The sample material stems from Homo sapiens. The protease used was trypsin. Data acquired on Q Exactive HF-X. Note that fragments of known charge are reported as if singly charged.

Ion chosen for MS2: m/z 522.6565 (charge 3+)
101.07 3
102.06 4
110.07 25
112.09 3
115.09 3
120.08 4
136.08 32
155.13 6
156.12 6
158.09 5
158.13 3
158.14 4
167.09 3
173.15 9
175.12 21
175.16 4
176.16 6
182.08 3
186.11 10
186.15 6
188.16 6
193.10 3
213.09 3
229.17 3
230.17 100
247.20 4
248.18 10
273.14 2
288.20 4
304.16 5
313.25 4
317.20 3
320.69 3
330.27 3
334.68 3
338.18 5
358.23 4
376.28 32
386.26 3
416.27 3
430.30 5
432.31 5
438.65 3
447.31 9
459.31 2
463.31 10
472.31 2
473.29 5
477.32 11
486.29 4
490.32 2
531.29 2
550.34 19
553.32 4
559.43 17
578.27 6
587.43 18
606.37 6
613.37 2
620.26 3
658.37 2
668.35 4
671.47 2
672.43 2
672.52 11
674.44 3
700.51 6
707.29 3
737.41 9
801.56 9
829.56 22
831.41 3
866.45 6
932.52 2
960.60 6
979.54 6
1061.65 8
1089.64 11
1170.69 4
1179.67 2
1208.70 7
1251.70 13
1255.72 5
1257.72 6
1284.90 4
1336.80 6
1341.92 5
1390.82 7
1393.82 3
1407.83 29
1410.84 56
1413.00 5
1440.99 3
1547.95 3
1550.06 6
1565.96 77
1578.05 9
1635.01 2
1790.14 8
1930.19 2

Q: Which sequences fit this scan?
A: [TMT6plex]-K[TMT6plex]IEMETK[TMT6plex] - high, 99%

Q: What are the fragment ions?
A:
102.06 imm E
230.17 tag ion
376.28 y1
459.31 y2-H2O
477.32 y2
559.43 a1
587.43 b1
606.37 y3
672.52 a2
700.51 b2
737.41 y4
801.56 a3
829.56 b3
866.45 y5
960.60 b4
979.54 y6
1061.65 a5
1089.64 b5
1565.96 parent